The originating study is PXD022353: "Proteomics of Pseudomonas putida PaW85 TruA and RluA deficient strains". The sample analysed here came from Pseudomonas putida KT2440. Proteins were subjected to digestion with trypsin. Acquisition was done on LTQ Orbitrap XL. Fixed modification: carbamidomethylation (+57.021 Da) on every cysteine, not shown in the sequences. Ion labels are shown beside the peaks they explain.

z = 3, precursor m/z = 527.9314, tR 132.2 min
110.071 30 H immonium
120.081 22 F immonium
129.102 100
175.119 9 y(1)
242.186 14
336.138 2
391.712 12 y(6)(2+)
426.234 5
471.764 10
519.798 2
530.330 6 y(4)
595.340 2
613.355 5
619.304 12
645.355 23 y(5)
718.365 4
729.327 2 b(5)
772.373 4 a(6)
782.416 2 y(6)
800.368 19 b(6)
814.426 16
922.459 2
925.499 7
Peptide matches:
* FRDYFAHDELLR (confidence 90%)
Mods: none
Molecular formula: C73H104N20O20
Monoisotopic mass: 1580.7736 Da
Precursor mass error: -0.8 ppm
Explained intensity: 41%
Protein: Transcriptional accessory protein (yhgF, Q88R88)
Taxon: Pseudomonas putida